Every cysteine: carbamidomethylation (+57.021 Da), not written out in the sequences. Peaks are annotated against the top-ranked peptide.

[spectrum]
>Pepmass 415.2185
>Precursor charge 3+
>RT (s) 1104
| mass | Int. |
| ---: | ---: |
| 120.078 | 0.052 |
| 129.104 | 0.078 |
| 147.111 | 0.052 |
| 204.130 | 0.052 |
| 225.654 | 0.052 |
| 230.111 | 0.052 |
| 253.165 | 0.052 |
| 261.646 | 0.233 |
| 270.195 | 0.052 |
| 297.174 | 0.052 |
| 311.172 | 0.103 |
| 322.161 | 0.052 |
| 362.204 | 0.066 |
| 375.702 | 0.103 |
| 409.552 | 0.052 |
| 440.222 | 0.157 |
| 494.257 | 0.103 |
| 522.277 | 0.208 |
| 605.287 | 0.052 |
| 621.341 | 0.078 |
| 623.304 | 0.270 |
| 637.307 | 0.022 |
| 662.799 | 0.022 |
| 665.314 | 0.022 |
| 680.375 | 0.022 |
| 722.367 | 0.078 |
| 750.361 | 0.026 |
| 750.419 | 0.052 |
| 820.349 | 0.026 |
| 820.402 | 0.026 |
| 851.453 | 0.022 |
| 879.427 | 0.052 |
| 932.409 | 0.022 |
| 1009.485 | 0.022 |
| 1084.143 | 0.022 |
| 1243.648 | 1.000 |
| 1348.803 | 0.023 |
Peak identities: imm. F (120.078), y_1 (147.111), b_3^2 (204.130), b_2-NH3 (253.165), b_4^2 (261.646), b_2 (270.195), b_5^2 (311.172), b_6^2 (375.702), b_7^2 (440.222), y_4 (494.257), b_4 (522.277), y_5-H2O (605.287), b_5 (621.341), y_5 (623.304), y_6 (722.367), b_7 (879.427), b_8-NH3 (1009.485), precursor (1243.648)
Interpretation: LRHDVEEFAK - near certain
Modifications: none; Theoretical neutral mass: 1242.6357 Da; Precursor mass error: -1.6 ppm; Bonds covered: 7 of 9; Source protein: Serine hydroxymethyltransferase (LOC101507995, A0A1S2YZX3); Location: 494-503; Observed mass: 1242.634 Da; Order taken from the database: L1-R2, F8-A9

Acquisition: The sample is from Cicer arietinum. Phosphoproteome study of chickpea seeds across three sequential developmental phases (nutrient synthesis, accumulation and utilization), spanning the photoheterotrophic developing seed to mature and germinating seeds. TiO2-enriched phosphopeptides from each phase were analysed in triplicate. The digestion used trypsin. Instrument of acquisition: TripleTOF 6600.